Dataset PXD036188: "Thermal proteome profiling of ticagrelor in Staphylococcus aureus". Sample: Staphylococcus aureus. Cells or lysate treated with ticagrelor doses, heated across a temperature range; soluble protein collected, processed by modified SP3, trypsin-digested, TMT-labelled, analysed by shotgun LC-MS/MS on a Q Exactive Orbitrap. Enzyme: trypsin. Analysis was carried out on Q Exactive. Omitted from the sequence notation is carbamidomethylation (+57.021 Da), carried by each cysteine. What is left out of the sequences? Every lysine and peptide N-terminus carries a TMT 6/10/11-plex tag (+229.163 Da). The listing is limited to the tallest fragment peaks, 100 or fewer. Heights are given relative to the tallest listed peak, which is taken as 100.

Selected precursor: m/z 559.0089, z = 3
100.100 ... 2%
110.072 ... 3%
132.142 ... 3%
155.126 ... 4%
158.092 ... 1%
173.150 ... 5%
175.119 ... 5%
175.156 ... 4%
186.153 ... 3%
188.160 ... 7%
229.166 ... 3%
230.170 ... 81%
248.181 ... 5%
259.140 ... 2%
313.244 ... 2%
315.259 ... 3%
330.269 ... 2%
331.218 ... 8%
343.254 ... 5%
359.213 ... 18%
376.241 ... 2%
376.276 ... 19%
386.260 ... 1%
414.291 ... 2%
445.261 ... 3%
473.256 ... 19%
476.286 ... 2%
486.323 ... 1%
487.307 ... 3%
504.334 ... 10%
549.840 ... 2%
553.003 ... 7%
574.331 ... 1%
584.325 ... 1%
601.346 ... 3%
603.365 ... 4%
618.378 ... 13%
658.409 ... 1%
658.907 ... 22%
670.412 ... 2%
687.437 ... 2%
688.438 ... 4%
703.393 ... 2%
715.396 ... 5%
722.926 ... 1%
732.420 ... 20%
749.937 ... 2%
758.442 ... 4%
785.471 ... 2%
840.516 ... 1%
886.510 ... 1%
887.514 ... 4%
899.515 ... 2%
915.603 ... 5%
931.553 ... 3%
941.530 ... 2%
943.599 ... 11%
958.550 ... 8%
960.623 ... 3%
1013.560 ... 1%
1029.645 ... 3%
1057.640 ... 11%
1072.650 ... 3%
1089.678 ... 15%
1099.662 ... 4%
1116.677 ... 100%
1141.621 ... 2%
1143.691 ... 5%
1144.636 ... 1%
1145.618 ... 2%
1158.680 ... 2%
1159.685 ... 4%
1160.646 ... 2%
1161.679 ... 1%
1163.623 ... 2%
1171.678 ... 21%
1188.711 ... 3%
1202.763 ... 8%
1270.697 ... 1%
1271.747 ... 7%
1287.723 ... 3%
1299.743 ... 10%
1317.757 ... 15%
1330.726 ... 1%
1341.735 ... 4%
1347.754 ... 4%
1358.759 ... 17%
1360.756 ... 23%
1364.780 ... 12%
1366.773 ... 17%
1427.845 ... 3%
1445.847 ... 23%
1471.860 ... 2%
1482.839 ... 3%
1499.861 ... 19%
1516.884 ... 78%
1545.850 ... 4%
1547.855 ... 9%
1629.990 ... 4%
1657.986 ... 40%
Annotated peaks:
y1	376.28
y2	504.33
y3	618.38
y4	732.42
y5	1089.68
y6	1202.76
y7++	658.91
b1	359.21
b2	473.26
b4	943.60
b5	1057.64
b6	1171.68
b7	1299.74
y2-H2O	486.32
y2-NH3	487.31
y3-NH3	601.35
y4-NH3	715.40
y5-NH3	1072.65
a1	331.22
a2	445.26
a4	915.60
a5	1029.65
a6	1143.69
a7	1271.75
precursor-H2O+++	553.00
intact tag	230.17
Interpretation: ENIKNNQK
Reliability: 99%
Molecular formula: C64[13C]12H130N17[15N]3O21; Precursor mass error: +0.9 ppm; Explained intensity: 39%; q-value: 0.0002; Observed mass: 1674.005 Da